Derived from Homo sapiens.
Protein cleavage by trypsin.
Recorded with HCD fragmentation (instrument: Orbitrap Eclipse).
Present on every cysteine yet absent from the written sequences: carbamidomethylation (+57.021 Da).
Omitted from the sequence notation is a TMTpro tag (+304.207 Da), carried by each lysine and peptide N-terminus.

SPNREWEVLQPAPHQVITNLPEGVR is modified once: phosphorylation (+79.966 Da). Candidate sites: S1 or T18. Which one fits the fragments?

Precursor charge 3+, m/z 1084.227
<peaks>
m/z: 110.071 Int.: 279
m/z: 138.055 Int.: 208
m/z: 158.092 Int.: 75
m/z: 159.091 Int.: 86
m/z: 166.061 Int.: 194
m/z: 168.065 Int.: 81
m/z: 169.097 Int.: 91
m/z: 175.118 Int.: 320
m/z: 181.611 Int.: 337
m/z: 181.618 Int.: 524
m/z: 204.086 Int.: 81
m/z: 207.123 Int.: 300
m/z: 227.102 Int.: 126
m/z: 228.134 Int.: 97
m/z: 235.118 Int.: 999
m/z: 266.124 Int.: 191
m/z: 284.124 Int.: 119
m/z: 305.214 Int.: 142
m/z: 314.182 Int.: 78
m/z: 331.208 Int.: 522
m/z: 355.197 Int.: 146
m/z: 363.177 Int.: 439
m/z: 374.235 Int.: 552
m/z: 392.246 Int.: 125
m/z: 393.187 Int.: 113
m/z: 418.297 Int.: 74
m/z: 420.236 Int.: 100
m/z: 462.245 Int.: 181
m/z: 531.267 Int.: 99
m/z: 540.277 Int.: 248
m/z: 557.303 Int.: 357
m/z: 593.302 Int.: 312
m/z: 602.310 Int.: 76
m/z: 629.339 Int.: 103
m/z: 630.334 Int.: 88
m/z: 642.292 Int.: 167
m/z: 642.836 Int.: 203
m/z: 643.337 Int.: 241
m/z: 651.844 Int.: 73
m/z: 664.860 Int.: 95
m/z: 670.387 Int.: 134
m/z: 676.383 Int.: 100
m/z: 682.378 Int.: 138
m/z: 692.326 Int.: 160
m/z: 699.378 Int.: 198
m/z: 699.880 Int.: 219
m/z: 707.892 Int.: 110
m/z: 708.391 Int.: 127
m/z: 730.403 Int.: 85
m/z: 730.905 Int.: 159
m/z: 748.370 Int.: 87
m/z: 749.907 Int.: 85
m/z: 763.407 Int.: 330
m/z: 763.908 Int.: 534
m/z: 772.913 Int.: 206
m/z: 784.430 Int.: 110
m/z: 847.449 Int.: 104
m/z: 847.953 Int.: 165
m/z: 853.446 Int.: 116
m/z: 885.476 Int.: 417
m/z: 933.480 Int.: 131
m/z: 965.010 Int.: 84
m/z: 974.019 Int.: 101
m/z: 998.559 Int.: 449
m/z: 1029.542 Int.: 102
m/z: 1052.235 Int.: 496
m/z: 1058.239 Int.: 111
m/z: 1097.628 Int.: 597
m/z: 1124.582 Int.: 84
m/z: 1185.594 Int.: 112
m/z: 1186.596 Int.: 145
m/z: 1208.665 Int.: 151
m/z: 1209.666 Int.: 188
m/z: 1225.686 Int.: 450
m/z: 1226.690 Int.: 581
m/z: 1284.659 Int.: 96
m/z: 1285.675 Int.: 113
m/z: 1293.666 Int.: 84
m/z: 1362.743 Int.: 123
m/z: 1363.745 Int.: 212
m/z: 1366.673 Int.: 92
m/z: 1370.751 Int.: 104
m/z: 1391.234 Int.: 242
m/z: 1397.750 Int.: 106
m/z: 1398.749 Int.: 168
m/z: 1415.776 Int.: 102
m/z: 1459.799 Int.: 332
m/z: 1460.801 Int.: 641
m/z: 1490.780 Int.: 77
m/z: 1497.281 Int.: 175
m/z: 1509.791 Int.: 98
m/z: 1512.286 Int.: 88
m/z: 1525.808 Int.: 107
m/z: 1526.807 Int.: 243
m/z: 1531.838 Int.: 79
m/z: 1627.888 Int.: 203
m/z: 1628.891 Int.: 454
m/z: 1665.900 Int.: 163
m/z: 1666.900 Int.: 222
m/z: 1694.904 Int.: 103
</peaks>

Fits S1, not T18: y9 at 998.559, y10 at 1097.628 and y11 at 1225.686. The modification is assigned to S1: S(ph)PNREWEVLQPAPHQVITNLPEGVR.

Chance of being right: 99%
Assigned peaks: 110.071 (imm(H)), 158.092 (y1-NH3), 159.091 (imm(W)), 175.118 (y1), 284.124 (int. PEG), 305.214 (tag ion), 314.182 (y3-NH3), 331.208 (y3), 363.177 (int. PHQ), 462.245 (int. PHQV), 531.267 (int. PAPHQ), 540.277 (y5-NH3), 557.303 (y5), 593.302 (b7-H3PO4²⁺), 630.334 (int. PAPHQV), 642.292 (b7²⁺), 642.836 (b8-H3PO4²⁺), 643.337 (b8-H3PO4²⁺+i), 670.387 (y6), 699.378 (b9-H3PO4²⁺), 699.880 (b9-H3PO4²⁺+i), 730.403 (y13²⁺), 748.370 (b9²⁺), 763.407 (b10-H3PO4²⁺), 763.908 (b10-H3PO4²⁺+i), 784.430 (y7), 847.449 (b12-H3PO4²⁺), 847.953 (b12-H3PO4²⁺+i), 885.476 (y8), 998.559 (y9), 1097.628 (y10), 1185.594 (b7-H3PO4), 1186.596 (b7-H3PO4+i), 1208.665 (y11-NH3), 1209.666 (y11-NH3+i), 1225.686 (y11), 1226.690 (y11+i), 1284.659 (b8-H3PO4), 1362.743 (y12), 1397.750 (b9-H3PO4), 1398.749 (b9-H3PO4+i), 1459.799 (y13), 1525.808 (b10-H3PO4), 1627.888 (y15)